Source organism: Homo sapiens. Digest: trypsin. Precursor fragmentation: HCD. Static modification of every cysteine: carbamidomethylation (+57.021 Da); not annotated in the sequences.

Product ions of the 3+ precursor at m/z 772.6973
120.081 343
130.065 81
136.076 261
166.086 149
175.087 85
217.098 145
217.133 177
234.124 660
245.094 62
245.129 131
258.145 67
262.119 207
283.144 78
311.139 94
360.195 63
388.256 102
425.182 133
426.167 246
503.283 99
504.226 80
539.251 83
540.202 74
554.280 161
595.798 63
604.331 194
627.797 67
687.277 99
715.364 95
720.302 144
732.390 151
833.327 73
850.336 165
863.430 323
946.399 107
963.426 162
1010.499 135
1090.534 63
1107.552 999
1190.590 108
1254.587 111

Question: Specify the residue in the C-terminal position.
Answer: K (lysine).

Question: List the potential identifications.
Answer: NFYDFYLVM(ox)PFMQTDLQK
Estimated probability: 99%

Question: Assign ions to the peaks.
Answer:
- 1107.55: y9
- 234.12: a2
- 120.08: immonium F
- 863.43: y7
- 136.08: immonium Y
- 426.17: FYD internal
- 262.12: b2
- 604.33: y5
- 217.13: PF-CO internal
- 850.34: b6
- 963.43: b7
- 554.28: y9++
- 732.39: y6
- 720.30: PFMQTD internal
- 1010.50: y8
- 425.18: b3
- 245.13: PF internal
- 1254.59: y10
- 1190.59: y10-CH4SO
- 946.40: b7-NH3
- 388.26: y3
- 503.28: y4
- 687.28: b5
- 715.36: y6-NH3
- 311.14: FY internal
- 539.25: DFYL internal
- 504.23: PFMQ internal
- 283.14: FY-CO internal
- 627.80: y10++
- 258.15: y2-NH3
- 360.20: LVM(ox) internal
- 1090.53: y9-NH3
- 595.80: y10-CH4SO++
- 245.09: b2-NH3

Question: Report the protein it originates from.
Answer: Mitogen-activated protein kinase 13 (MAPK13, O15264), residues 99 to 116.

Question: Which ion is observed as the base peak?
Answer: Ion: y9. m/z: 1107.552. Corresponds to the last 9 residues (PFMQTDLQK), charge 1+.

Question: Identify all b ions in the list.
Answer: b2, b3, b5, b6 and b7.

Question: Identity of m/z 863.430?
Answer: That's y7 at m/z 863.430, in other words the last 7 residues (MQTDLQK), charge 1+.